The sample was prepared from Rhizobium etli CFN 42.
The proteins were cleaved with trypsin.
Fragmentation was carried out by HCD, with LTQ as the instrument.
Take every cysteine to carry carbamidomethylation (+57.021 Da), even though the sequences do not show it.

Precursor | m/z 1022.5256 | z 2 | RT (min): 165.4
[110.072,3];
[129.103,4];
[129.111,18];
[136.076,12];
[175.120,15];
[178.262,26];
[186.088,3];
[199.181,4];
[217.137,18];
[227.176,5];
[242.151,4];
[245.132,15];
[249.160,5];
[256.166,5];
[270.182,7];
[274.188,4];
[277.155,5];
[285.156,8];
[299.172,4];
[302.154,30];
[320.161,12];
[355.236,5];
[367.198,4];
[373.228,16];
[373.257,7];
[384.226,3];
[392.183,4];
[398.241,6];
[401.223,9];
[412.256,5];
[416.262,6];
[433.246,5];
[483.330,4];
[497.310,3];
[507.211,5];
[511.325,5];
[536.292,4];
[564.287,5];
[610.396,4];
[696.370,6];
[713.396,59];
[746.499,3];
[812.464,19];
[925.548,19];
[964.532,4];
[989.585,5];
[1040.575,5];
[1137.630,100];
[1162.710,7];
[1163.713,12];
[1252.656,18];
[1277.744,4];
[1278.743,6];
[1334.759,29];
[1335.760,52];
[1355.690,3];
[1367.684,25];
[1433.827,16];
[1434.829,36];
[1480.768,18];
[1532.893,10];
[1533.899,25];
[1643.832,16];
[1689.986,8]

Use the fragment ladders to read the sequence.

The neutral mass is 2043.037 Da for the 2+ precursor at m/z 1022.5256.

y ladder, starting at 19.018 for water plus a proton, read from the C-terminus:
y1 175.120: +156.102 = R
y3 416.262: +241.142 = a gap (could be L/I + Q, in either order)
y 713.396: +297.134 = an unread stretch
y 812.464: +99.068 = V
y 925.548: +113.084 = L/I
y 1040.575: +115.027 = D
y 1137.630: +97.055 = P
y 1252.656: +115.026 = D
y 1367.684: +115.028 = D
y 1480.768: +113.084 = L/I
y 1643.832: +163.064 = Y
The whole peptide (MH+) lies 400.21 above the last y ion, matching an unread stretch

b ladder as read from the N-terminus, with a proton (1.007) as the base:
b2 245.132: +244.125 = a gap (could be F + P, or L/I + M, in either order)
b3 302.154: +57.022 = G
b4 401.223: +99.069 = V
b5 564.287: +163.064 = Y

Putting the steps together: [244.125 Da]GVYLDDPDLV[297.134 Da][241.142 Da]R. This is not a full sequence. Each L may be isoleucine.

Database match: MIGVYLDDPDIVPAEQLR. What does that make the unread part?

Gap 244.125 -> MI (244.125)
Gap 297.134 -> PAE (297.132)
Gap 241.142 -> QL (241.143)
Whole peptide: calculated 2043.035 Da, measured 2043.037.

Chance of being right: 0.99
Fragment matches: {"y10": 1137.630, "y6": 713.396, "b3": 302.154, "y12": 1367.684, "y8": 925.548, "y7": 812.464, "a2": 217.137, "y11": 1252.656, "y13": 1480.768, "a4": 373.228, "y14": 1643.832, "y1": 175.120, "b2": 245.132, "internal-GVY": 320.161, "immonium Y": 136.076, "b4": 401.223, "internal-IGV": 270.182, "y6-NH3": 696.370, "y3": 416.262, "internal-YL-CO": 249.160, "internal-YLDD": 507.211, "b5": 564.287, "internal-YL": 277.155, "internal-IGVY": 433.246, "y9": 1040.575, "a5": 536.292, "internal-QL": 242.151, "internal-YLD": 392.183}